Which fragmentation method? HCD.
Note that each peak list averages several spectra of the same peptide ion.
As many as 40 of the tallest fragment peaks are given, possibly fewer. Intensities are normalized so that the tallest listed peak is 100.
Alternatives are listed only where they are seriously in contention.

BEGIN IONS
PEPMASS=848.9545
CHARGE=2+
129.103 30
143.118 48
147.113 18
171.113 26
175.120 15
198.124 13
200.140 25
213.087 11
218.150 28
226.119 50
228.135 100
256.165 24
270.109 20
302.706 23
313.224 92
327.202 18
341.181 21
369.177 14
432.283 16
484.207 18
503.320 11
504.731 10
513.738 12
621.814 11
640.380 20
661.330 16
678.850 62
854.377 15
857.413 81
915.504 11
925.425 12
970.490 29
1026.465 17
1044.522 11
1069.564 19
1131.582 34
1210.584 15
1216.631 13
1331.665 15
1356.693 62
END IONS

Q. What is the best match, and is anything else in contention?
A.
1) LGGIPQSEFQHATIAK	99%

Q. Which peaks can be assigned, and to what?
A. 147.113 is y1; 218.150 is y2; 432.283 is y4; 503.320 is y5; 640.380 is y6; 915.504 is y8; 1131.582 is y10; 1356.693 is y12; 678.850 is y12++; 171.113 is b2; 228.135 is b3; 129.103 is y1-H2O; 313.224 is y3-H2O; 621.814 is y11-NH3++; 143.118 is a2; 200.140 is a3; 198.124 is PQ-CO internal; 226.119 is PQ internal

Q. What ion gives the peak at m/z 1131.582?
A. m/z 1131.582 is labelled y10, which refers to the last 10 residues (SEFQHATIAK), charge 1+.